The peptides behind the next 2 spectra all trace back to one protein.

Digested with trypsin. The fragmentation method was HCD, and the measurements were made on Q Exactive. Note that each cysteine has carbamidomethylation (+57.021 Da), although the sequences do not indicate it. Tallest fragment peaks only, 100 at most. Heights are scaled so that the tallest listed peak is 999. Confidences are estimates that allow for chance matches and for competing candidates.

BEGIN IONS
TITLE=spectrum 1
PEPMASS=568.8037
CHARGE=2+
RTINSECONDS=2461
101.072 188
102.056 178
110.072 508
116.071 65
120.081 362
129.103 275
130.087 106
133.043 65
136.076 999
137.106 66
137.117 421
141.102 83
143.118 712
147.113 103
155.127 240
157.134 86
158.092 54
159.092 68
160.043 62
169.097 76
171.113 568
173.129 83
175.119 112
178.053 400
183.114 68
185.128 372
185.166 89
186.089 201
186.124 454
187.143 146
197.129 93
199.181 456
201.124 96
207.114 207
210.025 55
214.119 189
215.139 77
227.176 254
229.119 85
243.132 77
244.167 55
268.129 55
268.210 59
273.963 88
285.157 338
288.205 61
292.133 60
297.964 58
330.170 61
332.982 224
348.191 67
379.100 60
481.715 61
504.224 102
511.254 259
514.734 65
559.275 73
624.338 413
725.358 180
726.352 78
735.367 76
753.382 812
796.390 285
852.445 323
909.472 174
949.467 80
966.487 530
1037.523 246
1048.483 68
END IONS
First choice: VANVELYYR(+10.01)
Match confidence: 99%
Lower-ranked matches: none
Identified fragments: 102.056 [immonium E] | 136.076 [immonium Y] | 143.118 [a2] | 158.092 [int. AN-CO] | 171.113 [b2] | 185.128 [y1] | 186.089 [int. AN] | 186.124 [int. NV-CO] | 201.124 [int. VE-CO] | 214.119 [int. NV] | 215.139 [int. EL-CO] | 229.119 [int. VE] | 243.132 [int. EL] | 268.129 [b3-NH3] | 285.157 [b3] | 348.191 [y2] | 511.254 [y3] | 624.338 [y4] | 735.367 [y5-H2O] | 753.382 [y5] | 852.445 [y6] | 949.467 [y7-NH3] | 966.487 [y7] | 1037.523 [y8]

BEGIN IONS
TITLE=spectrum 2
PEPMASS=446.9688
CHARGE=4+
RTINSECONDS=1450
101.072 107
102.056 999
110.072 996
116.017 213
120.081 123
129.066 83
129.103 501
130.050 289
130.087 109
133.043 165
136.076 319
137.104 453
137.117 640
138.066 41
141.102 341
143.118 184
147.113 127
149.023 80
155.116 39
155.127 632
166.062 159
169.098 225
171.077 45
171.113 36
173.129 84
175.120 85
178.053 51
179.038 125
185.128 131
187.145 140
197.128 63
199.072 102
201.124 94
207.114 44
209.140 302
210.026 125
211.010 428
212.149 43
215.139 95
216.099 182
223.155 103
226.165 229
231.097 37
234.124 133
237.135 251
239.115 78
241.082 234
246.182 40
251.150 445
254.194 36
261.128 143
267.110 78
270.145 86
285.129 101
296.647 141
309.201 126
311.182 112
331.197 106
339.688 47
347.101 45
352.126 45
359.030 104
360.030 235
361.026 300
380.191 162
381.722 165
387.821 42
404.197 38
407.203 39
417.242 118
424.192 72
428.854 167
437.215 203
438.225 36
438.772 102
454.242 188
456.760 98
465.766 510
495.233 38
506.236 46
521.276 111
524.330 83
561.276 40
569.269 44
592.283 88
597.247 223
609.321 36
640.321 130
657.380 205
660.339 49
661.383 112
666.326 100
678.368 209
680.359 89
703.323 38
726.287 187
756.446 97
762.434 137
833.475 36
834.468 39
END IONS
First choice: IHEGCEEPATHNALAK(+8.01)
Match confidence: 99%
Lower-ranked matches: none
Identified fragments: 102.056 [immonium E] | 110.072 [immonium H] | 133.043 [immonium C(cam)] | 137.117 [y1-H2O] | 155.127 [y1] | 209.140 [y2-NH3] | 223.155 [a2] | 226.165 [y2] | 251.150 [b2] | 270.145 [int. PAT] | 331.197 [y6++] | 347.101 [int. EGC] | 380.191 [b3] | 381.722 [y7++] | 407.203 [int. PATH] | 417.242 [y8++] | 424.192 [int. ATHN] | 437.215 [b4] | 456.760 [y9-H2O++] | 465.766 [y9++] | 521.276 [y10-H2O++] | 524.330 [y5] | 592.283 [int. PATHNA] | 597.247 [b5] | 661.383 [y6] | 726.287 [b6] | 762.434 [y7] | 833.475 [y8]

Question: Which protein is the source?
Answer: Clathrin heavy chain 1 (CLTC, Q00610, Homo sapiens).